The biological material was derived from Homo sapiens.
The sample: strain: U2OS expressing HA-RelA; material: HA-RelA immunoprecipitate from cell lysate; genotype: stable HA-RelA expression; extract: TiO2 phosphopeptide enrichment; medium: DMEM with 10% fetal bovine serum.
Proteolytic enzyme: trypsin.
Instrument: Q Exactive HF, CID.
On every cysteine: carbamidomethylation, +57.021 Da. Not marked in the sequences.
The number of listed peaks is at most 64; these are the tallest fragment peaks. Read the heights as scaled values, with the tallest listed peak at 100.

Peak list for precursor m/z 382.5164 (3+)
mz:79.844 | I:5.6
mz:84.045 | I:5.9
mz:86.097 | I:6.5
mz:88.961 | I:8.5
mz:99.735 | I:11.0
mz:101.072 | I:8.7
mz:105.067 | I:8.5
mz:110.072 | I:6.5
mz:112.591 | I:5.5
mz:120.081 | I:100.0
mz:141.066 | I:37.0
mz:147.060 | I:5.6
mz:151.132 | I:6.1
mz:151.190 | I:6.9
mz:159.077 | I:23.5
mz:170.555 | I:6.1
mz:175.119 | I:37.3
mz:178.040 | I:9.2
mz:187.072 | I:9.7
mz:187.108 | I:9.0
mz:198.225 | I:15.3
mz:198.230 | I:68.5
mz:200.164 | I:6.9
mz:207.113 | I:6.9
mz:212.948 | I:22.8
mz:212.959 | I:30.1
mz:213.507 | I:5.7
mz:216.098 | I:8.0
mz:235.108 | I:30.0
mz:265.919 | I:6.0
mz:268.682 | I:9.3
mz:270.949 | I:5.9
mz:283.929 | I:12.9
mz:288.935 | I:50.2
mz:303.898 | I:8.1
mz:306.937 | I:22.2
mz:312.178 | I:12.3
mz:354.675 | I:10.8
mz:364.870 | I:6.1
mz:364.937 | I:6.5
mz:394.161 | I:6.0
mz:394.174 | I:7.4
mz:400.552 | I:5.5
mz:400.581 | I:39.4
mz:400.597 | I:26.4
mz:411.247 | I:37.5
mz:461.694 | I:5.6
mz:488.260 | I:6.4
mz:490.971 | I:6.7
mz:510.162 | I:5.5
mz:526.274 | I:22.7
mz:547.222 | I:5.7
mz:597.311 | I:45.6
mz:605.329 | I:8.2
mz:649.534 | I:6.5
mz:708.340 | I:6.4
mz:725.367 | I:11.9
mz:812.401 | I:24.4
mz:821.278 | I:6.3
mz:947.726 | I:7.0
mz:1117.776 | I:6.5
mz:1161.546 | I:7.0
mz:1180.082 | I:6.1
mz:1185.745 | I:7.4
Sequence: ADFSQADVHR
Match confidence: confident, 99%
PTMs: none
Calculated mass: 1144.5261 Da
Intensity explained: 37%
Bond coverage: 8 of 9
Precursor neutral mass: 1144.527 Da
Order taken from the database: A1-D2
Annotated peaks: 84.05 (Q-NH3 immonium) | 101.07 (Q immonium) | 110.07 (H immonium) | 120.08 (F immonium) | 159.08 (a2) | 175.12 (y1) | 187.07 (b2) | 312.18 (y2) | 354.68 (y6-NH3(2+)) | 411.25 (y3) | 526.27 (y4) | 597.31 (y5) | 708.34 (y6-NH3) | 725.37 (y6) | 812.40 (y7)